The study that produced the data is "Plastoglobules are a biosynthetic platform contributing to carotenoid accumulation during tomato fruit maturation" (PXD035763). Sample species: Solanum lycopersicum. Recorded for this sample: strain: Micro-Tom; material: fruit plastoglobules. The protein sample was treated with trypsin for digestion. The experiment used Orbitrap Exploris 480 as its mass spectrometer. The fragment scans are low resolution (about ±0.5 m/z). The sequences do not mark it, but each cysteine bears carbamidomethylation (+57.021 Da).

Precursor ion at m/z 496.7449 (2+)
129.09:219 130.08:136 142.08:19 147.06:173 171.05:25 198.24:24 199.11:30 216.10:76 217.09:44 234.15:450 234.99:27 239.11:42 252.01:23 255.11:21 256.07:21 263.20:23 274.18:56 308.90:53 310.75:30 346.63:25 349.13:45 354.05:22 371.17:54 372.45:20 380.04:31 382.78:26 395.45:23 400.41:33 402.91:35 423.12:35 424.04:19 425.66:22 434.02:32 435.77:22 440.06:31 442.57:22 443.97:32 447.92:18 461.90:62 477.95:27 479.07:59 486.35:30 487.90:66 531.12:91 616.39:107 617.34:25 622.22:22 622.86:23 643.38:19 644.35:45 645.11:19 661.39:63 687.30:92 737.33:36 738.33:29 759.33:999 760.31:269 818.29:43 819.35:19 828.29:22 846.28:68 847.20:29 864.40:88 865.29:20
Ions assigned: y1+ at 147.06; y2+ at 234.15; y3+ at 349.13; y5+ at 622.22; y6+ at 737.33; b3+ at 371.17; b4+ at 531.12; b5+ at 644.35; b6+ at 759.33; b7+ at 846.28; y1-H2O+ at 129.09; y2-H2O+ at 216.10; b2-NH3+ at 239.11; b3-NH3+ at 354.05; b7-H2O+ at 828.29; b6+ isotope at 760.31; b7+ isotope at 847.20
Suggested sequence: VRDCLDSK
How sure: firm
Modifications: only the fixed ones; Elemental formula: C39H69N13O15S; Monoisotopic mass: 991.4757 Da; Precursor error: -0.4 ppm; Backbone bonds with an ion: 6 of 7; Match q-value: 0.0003; Measured neutral mass: 991.475 Da; Residues whose order the peaks leave open: V1-R2